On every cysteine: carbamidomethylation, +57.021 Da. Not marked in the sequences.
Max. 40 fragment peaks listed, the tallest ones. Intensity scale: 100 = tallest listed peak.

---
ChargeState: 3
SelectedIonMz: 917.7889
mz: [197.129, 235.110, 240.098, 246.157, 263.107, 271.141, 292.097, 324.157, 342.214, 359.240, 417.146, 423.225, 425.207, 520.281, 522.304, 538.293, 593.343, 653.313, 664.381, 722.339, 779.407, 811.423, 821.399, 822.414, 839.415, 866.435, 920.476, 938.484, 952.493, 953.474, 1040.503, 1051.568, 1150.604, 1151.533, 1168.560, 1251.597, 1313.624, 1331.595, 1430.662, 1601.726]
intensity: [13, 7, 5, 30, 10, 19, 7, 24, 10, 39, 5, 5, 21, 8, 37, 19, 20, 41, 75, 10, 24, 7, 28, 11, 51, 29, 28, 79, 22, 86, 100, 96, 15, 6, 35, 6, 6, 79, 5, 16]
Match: VPPETIDSVIVGNVM[Dioxidation]QSSSDAAYLAR (high)
Modifications: dioxidation on M15
Elemental formula: C117H191N31O43S
Precursor error: +0.6 ppm
Matched intensity: 91%
Bond coverage: 18 of 25
Residues whose order the peaks leave open: V1-P2, P3-E4, T5-S8, G12-N13, A25-R26
Fragment assignments: {"b2": 197.129, "internal AY": 235.110, "y2": 246.157, "internal VM[Dioxidation]": 263.107, "internal VGN": 271.141, "internal M[Dioxidation]Q": 292.097, "internal PPE": 324.157, "y3-NH3": 342.214, "y3": 359.240, "b4": 423.225, "y8-NH3(2+)": 425.207, "y4": 522.304, "y5": 593.343, "internal PPETID": 653.313, "y6": 664.381, "y7": 779.407, "a8": 811.423, "b8-H2O": 821.399, "b8": 839.415, "y8": 866.435, "b9-H2O": 920.476, "b9": 938.484, "y9": 953.474, "y10": 1040.503, "b10": 1051.568, "y11-NH3": 1151.533, "y11": 1168.560, "y12": 1331.595, "y13": 1430.662, "y15": 1601.726}

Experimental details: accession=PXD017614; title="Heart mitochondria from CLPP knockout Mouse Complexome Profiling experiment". The sample originates from Mus musculus. Sample details: material: heart mitochondria; extract: digitonin, BN-PAGE gel slices. Digestion of the proteins employed trypsin. Measured on Q Exactive. Fragments with a clear isotope pattern were recalculated as singly charged ions.